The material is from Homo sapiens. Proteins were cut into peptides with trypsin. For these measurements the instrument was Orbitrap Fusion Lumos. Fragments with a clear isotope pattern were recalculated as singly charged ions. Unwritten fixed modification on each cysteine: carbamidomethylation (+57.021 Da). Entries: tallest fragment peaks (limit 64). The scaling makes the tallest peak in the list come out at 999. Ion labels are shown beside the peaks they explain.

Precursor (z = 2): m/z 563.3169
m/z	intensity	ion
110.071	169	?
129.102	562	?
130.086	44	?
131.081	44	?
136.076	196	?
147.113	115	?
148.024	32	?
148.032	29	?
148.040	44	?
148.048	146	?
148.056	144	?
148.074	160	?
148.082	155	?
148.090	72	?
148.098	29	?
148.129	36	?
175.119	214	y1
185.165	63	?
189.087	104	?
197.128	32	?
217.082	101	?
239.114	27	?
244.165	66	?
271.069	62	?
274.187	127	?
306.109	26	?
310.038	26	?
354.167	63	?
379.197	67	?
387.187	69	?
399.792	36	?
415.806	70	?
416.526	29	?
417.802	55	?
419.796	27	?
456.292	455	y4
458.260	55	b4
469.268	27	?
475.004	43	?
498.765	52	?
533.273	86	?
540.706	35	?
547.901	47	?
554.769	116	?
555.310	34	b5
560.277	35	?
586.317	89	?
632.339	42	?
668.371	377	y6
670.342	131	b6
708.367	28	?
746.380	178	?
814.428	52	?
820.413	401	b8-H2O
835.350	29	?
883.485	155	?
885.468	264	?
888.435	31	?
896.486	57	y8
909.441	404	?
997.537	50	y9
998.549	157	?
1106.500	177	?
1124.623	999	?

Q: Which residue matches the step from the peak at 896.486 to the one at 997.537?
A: Observed 101.051, residue mass 101.048, matched to threonine (T).

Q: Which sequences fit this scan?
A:
#1 KTLDPDPAIR (confident)

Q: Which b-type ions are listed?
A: b4, b5 and b6.

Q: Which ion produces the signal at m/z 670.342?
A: m/z 670.342, ion b6, the first 6 residues (KTLDPD), charge 1+.

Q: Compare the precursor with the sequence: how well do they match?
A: The theoretical m/z is 563.3168, which gives an error of +0.2 ppm.